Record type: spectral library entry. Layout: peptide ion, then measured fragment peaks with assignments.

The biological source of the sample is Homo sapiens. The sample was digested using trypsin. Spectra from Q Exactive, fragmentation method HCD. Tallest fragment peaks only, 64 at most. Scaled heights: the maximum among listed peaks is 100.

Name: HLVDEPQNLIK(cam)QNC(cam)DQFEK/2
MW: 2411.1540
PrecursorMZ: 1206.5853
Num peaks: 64
110.072 88 imm(H)
120.081 4 imm(F)
129.103 8 y1-H2O
130.087 5 y1-NH3
138.066 9
141.103 13
143.118 4
147.113 7 y1
166.061 4
169.097 5
175.119 5
178.134 28
185.165 5
206.129 7
223.156 81 a2
226.084 6
226.119 14 int. PQ
234.124 4
240.135 4
241.082 4
243.110 9 int. QN
244.094 5 int. DQ
251.151 100 b2
258.147 6 y2-H2O
272.172 5
276.157 4 y2
328.189 4 int. LVD
332.208 59 b3-H2O
340.162 15 int. PQN
350.219 14 b3
354.141 4
355.125 4
382.137 6
404.123 4 int. C(cam)DQ
423.226 7 y3
425.251 4
447.235 4 b4-H2O
453.250 9 int. PQNL
465.246 31 b4
495.222 4
518.168 5 int. QNC(cam)D
533.271 7 y4-H2O
534.256 9 y4-NH3
551.281 7 y4
564.279 4
566.290 11
576.277 4 b5-H2O
594.289 29 b5
666.312 4 y5
703.283 7
826.351 6 y6
889.447 4
927.495 30
933.450 5 b8
940.381 10 y7
1018.521 5
1046.527 11 b9
1051.421 6 y8-NH3
1068.440 4 y8
1130.583 5
1159.610 7 b10
1253.562 11 y9
1425.770 9
1818.904 5 y14
Match confidence: 90%